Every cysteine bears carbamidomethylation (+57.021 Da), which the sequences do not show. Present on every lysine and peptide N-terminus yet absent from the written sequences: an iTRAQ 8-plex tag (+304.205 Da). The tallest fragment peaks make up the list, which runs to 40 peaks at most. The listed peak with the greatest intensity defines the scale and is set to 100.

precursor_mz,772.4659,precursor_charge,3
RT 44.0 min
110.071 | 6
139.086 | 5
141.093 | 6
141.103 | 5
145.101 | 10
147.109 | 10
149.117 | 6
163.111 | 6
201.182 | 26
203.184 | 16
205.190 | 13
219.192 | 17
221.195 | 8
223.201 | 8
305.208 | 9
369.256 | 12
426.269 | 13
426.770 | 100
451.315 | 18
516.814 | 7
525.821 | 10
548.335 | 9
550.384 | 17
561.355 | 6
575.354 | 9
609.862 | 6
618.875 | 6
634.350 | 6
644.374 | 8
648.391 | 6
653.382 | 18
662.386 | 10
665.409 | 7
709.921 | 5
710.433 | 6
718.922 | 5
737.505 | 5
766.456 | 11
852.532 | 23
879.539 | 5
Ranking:
- KDPTVSSLLTDVK, probability 99%
Mods: only the fixed ones | Elemental formula: C82[13C]21H179N24[15N]3O31 | Monoisotopic mass: 2314.3876 Da | Mass error: -5.1 ppm | Explained intensity: 59% | Backbone bonds with an ion: 11 of 12 | From protein: Glutathione S-transferase omega (LOC102190016, A0A452E5X4) | Stretches of unproven order: P3-T4
What each peak is: 451.315 [y1]; 550.384 [y2]; 665.409 [y3]; 766.456 [y4]; 879.539 [y5]; 737.505 [b1]; 369.256 [b1^2]; 852.532 [b2]; 426.770 [b2^2]; 525.821 [b4^2]; 575.354 [b5^2]; 618.875 [b6^2]; 662.386 [b7^2]; 718.922 [b8^2]; 516.814 [b4-H2O^2]; 609.862 [b6-H2O^2]; 653.382 [b7-H2O^2]; 709.921 [b8-H2O^2]; 305.208 [tag ion]

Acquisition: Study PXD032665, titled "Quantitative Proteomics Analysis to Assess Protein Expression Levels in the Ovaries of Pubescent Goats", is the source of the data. Material from Capra hircus was analysed. The digest was prepared with trypsin. Recorded on Q Exactive HF.